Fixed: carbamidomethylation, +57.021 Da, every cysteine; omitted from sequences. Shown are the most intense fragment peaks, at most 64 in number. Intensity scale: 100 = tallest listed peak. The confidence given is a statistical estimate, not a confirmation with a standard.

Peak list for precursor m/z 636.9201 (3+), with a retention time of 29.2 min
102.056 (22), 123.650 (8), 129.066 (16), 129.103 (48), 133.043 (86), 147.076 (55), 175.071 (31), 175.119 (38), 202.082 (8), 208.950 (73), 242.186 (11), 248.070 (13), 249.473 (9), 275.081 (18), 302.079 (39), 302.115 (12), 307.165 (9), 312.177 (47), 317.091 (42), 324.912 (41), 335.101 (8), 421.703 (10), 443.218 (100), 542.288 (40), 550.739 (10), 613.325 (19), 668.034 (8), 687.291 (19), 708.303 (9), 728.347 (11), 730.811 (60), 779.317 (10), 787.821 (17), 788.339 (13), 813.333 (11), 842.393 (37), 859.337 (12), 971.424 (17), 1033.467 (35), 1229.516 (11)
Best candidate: SSCNSGSEEENDAVMHR
Est. probability: 0.99
Chemical formula: C71H113N25O33S2
Precursor mass error: +0.6 ppm
Matched intensity: 69%
Backbone bonds with an ion: 14 of 16
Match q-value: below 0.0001
Observed mass: 1907.738 Da
Stretches of unproven order: G6-S7
Ions assigned: 102.056 [immonium E]; 133.043 [immonium C(cam)]; 147.076 [a2]; 175.071 [b2]; 175.119 [y1]; 202.082 [NS internal]; 248.070 [SC internal]; 275.081 [CN internal]; 307.165 [y5++]; 312.177 [y2]; 317.091 [b3-H2O]; 335.101 [b3]; 421.703 [y7++]; 443.218 [y3]; 542.288 [y4]; 550.739 [y9++]; 613.325 [y5]; 687.291 [y12++]; 728.347 [y6]; 730.811 [y13++]; 779.317 [y14-NH3++]; 787.821 [y14++]; 842.393 [y7]; 859.337 [y15-NH3++]; 971.424 [y8]; 1229.516 [y10]

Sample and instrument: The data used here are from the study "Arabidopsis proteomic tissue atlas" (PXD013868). The sample originates from Arabidopsis thaliana. Sample details: strain: Columbia-0; genotype: wild type. The protease here was trypsin. Tandem mass spectra were obtained on Q Exactive HF by means of HCD fragmentation.